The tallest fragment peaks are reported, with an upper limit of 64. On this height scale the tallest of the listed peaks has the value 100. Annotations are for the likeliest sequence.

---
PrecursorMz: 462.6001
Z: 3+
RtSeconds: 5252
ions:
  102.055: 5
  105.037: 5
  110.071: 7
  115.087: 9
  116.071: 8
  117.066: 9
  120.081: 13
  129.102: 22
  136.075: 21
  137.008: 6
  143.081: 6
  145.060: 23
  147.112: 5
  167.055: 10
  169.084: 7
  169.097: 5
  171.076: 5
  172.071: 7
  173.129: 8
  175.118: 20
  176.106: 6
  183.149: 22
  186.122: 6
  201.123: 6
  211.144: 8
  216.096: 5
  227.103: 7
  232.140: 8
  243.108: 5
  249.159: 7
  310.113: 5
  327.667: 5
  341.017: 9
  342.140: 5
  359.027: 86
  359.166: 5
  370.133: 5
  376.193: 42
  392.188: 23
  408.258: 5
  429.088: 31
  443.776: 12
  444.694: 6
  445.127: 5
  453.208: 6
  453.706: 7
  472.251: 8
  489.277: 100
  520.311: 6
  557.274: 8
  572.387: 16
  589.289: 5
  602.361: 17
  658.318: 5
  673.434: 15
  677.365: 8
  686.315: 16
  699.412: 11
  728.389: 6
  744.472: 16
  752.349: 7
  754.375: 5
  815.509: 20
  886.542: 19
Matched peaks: 175.12 [y1 +R], 572.39 [y5], 673.43 [y6 +T], 744.47 [y7 +A], 815.51 [y8 +A], 408.26 [y8++], 886.54 [y9 +A], 443.78 [y9++], 145.06 [b2 +SG], 216.10 [b3 +A], 370.13 [b5-NH3], 117.07 [a2]
Peptide: SGAGNIAAATGLVKR
Confidence in the match: 99%
Modified residues: none | Monoisotopic mass: 1384.7787 Da | Explained intensity: 20% | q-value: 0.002 | Precursor neutral mass: 1384.778 Da | Peptide ends: one end was not made by the enzyme | Order not fixed by the main ion series: S1-G2, G4-I6, G11-K14

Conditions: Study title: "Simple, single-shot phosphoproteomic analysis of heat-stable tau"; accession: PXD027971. Organisms in this study: Macaca mulatta and Rattus norvegicus. Sample details: material: dorsolateral prefrontal cortex; time: 19.5 years of age; age group: aged, low tau phosphorylation; extract: heat-stable fraction, total lysate (unenriched). The enzyme used for digestion was trypsin. MS used: Q Exactive.